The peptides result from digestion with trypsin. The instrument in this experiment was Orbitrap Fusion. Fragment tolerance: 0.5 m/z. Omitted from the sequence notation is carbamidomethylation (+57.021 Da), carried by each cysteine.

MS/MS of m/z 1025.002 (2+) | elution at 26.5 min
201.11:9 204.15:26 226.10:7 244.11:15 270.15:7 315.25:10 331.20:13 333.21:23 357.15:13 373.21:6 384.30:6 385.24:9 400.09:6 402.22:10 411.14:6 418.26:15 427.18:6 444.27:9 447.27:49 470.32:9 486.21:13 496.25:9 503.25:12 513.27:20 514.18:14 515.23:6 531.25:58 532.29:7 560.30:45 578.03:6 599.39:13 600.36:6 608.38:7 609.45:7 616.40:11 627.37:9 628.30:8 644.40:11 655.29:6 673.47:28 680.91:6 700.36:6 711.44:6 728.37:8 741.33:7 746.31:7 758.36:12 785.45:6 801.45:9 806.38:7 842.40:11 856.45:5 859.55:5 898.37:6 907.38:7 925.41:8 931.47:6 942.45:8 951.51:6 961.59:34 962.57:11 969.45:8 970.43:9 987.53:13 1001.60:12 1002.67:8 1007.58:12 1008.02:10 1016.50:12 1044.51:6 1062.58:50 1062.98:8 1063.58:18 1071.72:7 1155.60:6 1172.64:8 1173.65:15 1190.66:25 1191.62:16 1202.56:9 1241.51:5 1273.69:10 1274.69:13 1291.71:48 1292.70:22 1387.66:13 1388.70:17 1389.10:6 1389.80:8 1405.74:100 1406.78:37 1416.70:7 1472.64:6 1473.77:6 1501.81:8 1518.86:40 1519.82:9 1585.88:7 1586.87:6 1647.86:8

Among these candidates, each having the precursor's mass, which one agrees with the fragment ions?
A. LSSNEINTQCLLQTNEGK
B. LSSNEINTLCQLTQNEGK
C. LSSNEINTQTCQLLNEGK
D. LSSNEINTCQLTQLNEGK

C
Count the b and y ions that match: 18 for A, 15 for B, 21 for C and 16 for D.

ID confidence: 0.99
Ion assignments:
- y2, 204.15
- y3, 333.21
- y4, 447.27
- y5, 560.30
- y6, 673.47
- y7, 801.45
- y8, 961.59
- y9, 1062.58
- y10, 1190.66
- y11, 1291.71
- y12, 1405.74
- y13, 1518.86
- y14, 1647.86
- b2, 201.11
- b4, 402.22
- b5, 531.25
- b6, 644.40
- b7, 758.36
- b8, 859.55
- b9, 987.53
- y3-H2O, 315.25
- y9-H2O, 1044.51
- y10-H2O, 1172.64
- y10-NH3, 1173.65
- y11-H2O, 1273.69
- y11-NH3, 1274.69
- y12-NH3, 1388.70
- y13-NH3, 1501.81
- b3-H2O, 270.15
- b4-H2O, 384.30
- b4-NH3, 385.24
- b5-H2O, 513.27
- b6-NH3, 627.37
- b7-NH3, 741.33
- b8-NH3, 842.40
- b9-H2O, 969.45
- b9-NH3, 970.43
- b13-NH3, 1472.64
- b14-NH3, 1585.88
- a5, 503.25
- a6, 616.40
- b5 13C, 532.29
- y8 13C, 962.57
- y10 13C, 1191.62
- y11 13C, 1292.70
- y12 13C, 1406.78
- b13-NH3 13C, 1473.77
- y13 13C, 1519.82
- b14-NH3 13C, 1586.87